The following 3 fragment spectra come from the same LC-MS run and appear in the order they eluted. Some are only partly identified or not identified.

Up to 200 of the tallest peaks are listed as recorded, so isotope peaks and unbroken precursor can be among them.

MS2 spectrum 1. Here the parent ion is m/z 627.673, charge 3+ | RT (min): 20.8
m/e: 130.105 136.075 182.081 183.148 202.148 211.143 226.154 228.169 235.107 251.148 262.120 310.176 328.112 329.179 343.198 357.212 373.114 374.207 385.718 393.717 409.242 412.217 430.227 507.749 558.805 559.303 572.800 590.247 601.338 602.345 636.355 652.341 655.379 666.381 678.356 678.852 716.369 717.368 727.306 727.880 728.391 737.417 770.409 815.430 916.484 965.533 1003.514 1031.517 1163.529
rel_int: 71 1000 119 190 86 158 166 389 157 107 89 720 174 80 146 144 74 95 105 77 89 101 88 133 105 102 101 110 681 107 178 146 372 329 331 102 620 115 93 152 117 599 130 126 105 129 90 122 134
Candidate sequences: {"KVDSPKNFN[+0.9840]IAGTVVKY": 0.85, "KVDSPKN[+0.9840]FNIAGTVVKY": 0.15}
PTMs: deamidation on N9
Molecular formula: C86H137N21O26
Order not shown by the fragments: K1-V2, P5-K6, N7-F8, G12-V14
Ions assigned (first sequence):
  182.081 y1 +Y
  310.176 y2 +K
  409.242 y3 +V
  666.381 y6 +GTV
  737.417 y7 +A
  965.533 y9 +N[+0.9840]I
  228.169 b2 +KV
  343.198 b3 +D
  430.227 b4 +S
  655.379 b6 +PK
  916.484 b8 +NF
  1031.517 b9 +N[+0.9840]
  572.800 b10 2+ +I
  211.143 b2-NH3
  412.217 b4-H2O
  507.749 b9-NH3 2+
  678.356 b13-H2O 2+
  727.880 b14-H2O 2+
  728.391 b14-NH3 2+
  1003.514 a9
  226.154 int(PK)
  262.120 int(NF)
  329.179 int(AGTV)
  357.212 int(GTVV)
  136.075 Y immonium
  678.852 b13-H2O 2+ isotope

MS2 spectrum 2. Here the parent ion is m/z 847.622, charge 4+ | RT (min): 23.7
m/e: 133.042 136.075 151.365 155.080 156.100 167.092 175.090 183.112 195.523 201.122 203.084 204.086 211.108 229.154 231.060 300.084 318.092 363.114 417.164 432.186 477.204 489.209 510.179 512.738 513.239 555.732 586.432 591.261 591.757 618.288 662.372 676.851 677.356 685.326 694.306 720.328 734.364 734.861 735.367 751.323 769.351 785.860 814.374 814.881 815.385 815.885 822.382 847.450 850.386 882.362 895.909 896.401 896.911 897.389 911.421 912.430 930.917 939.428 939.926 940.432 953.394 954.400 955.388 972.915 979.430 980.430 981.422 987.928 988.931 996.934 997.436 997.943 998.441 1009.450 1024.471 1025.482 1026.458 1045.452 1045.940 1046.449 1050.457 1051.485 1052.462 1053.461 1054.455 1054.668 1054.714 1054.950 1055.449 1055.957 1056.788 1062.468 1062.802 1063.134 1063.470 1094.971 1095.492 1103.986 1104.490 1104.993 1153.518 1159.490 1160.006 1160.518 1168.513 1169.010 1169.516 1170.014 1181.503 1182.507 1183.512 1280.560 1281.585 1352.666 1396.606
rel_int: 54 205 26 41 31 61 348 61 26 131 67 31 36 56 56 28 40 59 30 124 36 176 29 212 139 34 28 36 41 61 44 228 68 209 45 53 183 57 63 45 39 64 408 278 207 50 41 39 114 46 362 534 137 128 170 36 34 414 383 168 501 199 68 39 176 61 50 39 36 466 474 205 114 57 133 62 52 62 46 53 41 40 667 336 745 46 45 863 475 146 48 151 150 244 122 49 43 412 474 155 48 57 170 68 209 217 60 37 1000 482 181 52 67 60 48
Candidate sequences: {"AMC[+57.0215]VRYDGVEVDDSYC[+57.0215]DALTRPEPVH[+57.0215]EF": 0.60, "AMC[+57.0215]VRYDGVEVDDSYC[+57.0215]DALTRPEPVHE[+57.0215]F": 0.10}
Ions assigned (first sequence):
  489.209 y3 +H[+57.0215]EF
  685.326 y5 +PV
  814.374 y6 +E
  911.421 y7 +P
  676.851 y11 2+
  734.364 y12 2+ +D
  895.909 y14 2+ +YC[+57.0215]
  939.428 y15 2+ +S
  996.934 y16 2+ +D
  1054.455 y17 2+ +D
  1103.986 y18 2+ +V
  1168.513 y19 2+ +E
  1062.468 y26 3+
  203.084 b2 +AM
  363.114 b3 +C[+57.0215]
  618.288 b5 +VR
  953.394 b8 +YDG
  477.204 b8 2+
  1052.462 b9 +V
  1181.503 b10 +E
  591.261 b10 2+
  1280.560 b11 +V
  930.917 y15-NH3 2+
  987.928 y16-H2O 2+
  1045.452 y17-H2O 2+
  1045.940 y17-NH3 2+
  1094.971 y18-H2O 2+
  1159.490 y19-H2O 2+
  1160.006 y19-NH3 2+
  175.090 a2
  1024.471 a9
  1153.518 a10
  231.060 int(DD)
  300.084 int(DDS-H2O)
  318.092 int(DDS)
  417.164 int(VDDS)
  133.042 C(cam) immonium
  136.075 Y immonium
  591.757 b10 2+ isotope
  677.356 y11 2+ isotope
  734.861 y12 2+ isotope
  735.367 y12 2+ 2nd isotope
  912.430 y7 isotope
  939.926 y15 2+ isotope
  940.432 y15 2+ 2nd isotope
  954.400 b8 isotope
  997.436 y16 2+ isotope
  997.943 y16 2+ 2nd isotope
  998.441 y16 2+ 3rd isotope
  1025.482 a9 isotope
  1046.449 y17-NH3 2+ isotope
  1053.461 b9 isotope
  1054.950 y17 2+ isotope
  1055.449 y17 2+ 2nd isotope
  1055.957 y17 2+ 3rd isotope
  1062.802 y26 3+ isotope
  1063.134 y26 3+ 2nd isotope
  1063.470 y26 3+ 3rd isotope
  1104.490 y18 2+ isotope
  1104.993 y18 2+ 2nd isotope
  1160.518 y19-NH3 2+ isotope
  1169.010 y19 2+ isotope
  1169.516 y19 2+ 2nd isotope
  1170.014 y19 2+ 3rd isotope
  1182.507 b10 isotope
  1183.512 b10 2nd isotope

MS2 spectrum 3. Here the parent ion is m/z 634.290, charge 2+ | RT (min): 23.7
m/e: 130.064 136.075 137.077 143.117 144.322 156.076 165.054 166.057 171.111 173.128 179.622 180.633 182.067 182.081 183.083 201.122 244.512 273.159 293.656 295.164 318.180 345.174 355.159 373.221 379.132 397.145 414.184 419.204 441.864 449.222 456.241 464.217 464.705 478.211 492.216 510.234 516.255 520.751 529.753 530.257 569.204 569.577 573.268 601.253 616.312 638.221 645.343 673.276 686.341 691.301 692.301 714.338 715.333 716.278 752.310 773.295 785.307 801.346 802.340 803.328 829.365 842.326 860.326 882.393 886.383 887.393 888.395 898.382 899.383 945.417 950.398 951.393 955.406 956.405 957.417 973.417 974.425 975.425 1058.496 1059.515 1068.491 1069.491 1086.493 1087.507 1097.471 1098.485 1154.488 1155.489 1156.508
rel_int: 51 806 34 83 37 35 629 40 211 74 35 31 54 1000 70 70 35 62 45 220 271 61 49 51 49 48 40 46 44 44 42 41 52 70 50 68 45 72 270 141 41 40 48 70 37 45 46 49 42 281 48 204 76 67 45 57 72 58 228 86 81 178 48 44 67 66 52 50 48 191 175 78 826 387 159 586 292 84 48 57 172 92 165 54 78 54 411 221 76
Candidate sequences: {"LGFMQHN[+0.9840]GSLY": 0.99}
PTMs: deamidation on N7
Molecular formula: C57H82N14O17S
Order not shown by the fragments: none
Ions assigned:
  182.081 y1 +Y
  295.164 y2 +L
  691.301 y6
  950.398 y8 +MQ
  1097.471 y9 +F
  1154.488 y10 +G
  171.111 b2 +LG
  318.180 b3 +F
  449.222 b4 +M
  714.338 b6 +QH
  829.365 b7 +N[+0.9840]
  886.383 b8 +G
  973.417 b9 +S
  1086.493 b10 +L
  801.346 y7-H2O
  802.340 y7-NH3
  955.406 b9-H2O
  478.211 b9-H2O 2+
  1068.491 b10-H2O
  143.117 a2
  686.341 a6
  945.417 a9
  173.128 int(SL-CO)
  201.122 int(SL)
  397.145 int(HN[+0.9840]GS)
  136.075 Y immonium
  137.077 Y immonium isotope
  183.083 y1 isotope
  692.301 y6 isotope
  887.393 b8 isotope
  888.395 b8 2nd isotope
  951.393 y8 isotope
  956.405 b9-H2O isotope
  957.417 b9-H2O 2nd isotope
  974.425 b9 isotope
  975.425 b9 2nd isotope
  1069.491 b10-H2O isotope
  1155.489 y10 isotope

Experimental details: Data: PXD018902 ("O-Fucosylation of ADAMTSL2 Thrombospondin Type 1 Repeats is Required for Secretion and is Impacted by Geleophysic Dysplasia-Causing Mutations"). Sample organism: Mus musculus. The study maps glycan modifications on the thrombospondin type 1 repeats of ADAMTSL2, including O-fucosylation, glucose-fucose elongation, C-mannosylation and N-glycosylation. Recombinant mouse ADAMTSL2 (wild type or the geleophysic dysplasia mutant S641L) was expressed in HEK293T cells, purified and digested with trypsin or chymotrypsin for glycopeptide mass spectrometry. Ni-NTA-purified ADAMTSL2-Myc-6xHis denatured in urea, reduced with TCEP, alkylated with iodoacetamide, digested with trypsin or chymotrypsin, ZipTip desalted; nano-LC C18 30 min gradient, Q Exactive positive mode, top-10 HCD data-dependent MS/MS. Experimental condition: strain: HEK293T (expression host); material: purified recombinant ADAMTSL2-Myc-6xHis protein. Proteins were proteolysed with chymotrypsin. Instrument: Q Exactive; fragmentation: HCD.